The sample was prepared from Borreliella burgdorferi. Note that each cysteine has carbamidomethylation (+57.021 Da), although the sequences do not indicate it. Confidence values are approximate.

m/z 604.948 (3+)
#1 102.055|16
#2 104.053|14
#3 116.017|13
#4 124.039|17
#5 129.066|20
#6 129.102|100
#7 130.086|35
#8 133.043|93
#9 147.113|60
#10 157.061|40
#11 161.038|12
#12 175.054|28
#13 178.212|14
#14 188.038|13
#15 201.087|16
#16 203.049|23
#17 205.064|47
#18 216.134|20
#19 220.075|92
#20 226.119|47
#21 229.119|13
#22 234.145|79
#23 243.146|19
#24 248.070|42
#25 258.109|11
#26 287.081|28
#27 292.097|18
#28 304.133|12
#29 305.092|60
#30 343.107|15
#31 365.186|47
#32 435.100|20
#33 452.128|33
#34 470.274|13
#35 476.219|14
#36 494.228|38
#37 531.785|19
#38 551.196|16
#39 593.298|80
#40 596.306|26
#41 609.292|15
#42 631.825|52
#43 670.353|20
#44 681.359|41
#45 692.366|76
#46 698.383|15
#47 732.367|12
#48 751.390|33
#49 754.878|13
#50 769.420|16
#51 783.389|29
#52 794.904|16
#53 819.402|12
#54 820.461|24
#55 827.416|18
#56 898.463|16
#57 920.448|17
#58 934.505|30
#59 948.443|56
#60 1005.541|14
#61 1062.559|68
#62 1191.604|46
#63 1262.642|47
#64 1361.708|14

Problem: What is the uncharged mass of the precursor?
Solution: By the relation M = (m/z − 1.00728) × 3, M is 1811.822 Da.

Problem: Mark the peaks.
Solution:
ion	m/z
y1 +K	147.113
y2 +S	234.145
y3 +M	365.186
y4 +E	494.228
y5 +V	593.298
y6 +V	692.366
y7 +K	820.461
y8 +N	934.505
y9 +A	1005.541
y10 +G	1062.559
y10++	531.785
y11 +E	1191.604
y11++	596.306
y12 +A	1262.642
y12++	631.825
y13 +V	1361.708
y13++	681.359
y14++ +M[+15.9949]	754.878
y15++ +G	783.389
b2 +CS	248.070
b3 +G	305.092
b4 +M[+15.9949]	452.128
b5 +V	551.196
y1-H2O	129.102
y1-NH3	130.086
y2-H2O	216.134
y4-H2O	476.219
y15-CH4SO++	751.390
b3-H2O	287.081
a1	133.043
a2	220.075
internal GA	129.066
internal AE	201.087
internal GM[+15.9949]	205.064
internal VE	229.119
internal NK	243.146
internal AEG	258.109
internal SGM[+15.9949]	292.097
internal GM[+15.9949]V	304.133
immonium E	102.055
immonium M	104.053

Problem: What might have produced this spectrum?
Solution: CSGM[+15.9949]VAEGANKVVEMSK (0.99)

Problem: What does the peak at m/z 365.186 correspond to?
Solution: m/z 365.186 corresponds to y3, i.e. the last 3 residues (MSK), charge 1+.

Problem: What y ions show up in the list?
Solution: y1, y2, y3, y4, y5, y6, y7, y8, y9, y10, y11, y12, y13, y14 and y15.

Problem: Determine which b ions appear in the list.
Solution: b2, b3, b4 and b5.